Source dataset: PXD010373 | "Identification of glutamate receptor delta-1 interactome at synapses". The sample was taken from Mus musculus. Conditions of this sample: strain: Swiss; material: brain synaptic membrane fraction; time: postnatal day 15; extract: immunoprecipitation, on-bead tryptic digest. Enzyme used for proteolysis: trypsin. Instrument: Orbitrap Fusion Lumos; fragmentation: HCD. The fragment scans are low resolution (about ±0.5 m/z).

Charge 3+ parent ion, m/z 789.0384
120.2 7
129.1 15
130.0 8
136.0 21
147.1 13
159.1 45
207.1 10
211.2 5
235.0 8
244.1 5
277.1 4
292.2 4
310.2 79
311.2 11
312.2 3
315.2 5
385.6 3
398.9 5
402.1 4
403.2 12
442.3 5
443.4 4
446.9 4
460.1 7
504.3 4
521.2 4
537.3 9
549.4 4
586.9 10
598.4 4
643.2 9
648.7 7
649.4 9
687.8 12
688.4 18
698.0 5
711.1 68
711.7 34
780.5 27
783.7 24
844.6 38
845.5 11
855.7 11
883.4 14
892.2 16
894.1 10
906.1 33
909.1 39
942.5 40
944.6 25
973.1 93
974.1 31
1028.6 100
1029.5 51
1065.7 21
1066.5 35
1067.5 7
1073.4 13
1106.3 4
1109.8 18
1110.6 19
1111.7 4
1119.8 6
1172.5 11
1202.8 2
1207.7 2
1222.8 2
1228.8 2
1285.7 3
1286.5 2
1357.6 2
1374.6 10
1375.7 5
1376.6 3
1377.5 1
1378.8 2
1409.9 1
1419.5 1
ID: FSWGAEGQKPGFGYGGRASDYK (confident)
Mods: none
Formula: C108H149N29O32
Calculated monoisotopic mass: 2364.0923 Da
Precursor mass error: +0.4 ppm
Intensity explained: 56%
Bonds covered: 12 of 21
Measured neutral mass: 2364.093 Da
Annotation:
147.1 → y1
310.2 → y2
398.9 → y7++
1073.4 → y10
537.3 → y10++
1374.6 → y13
687.8 → y13++
844.6 → y16++
909.1 → y17++
944.6 → y18++
973.1 → y19++
649.4 → y19+++
711.1 → y20+++
1109.8 → y21++
235.0 → b2
549.4 → b5
892.2 → b17++
1028.6 → b20++
129.1 → y1-H2O
403.2 → b3-H2O
460.1 → b4-H2O
207.1 → a2
521.2 → a5
136.0 → Imm-Y
159.1 → Imm-W
1375.7 → y13 isotope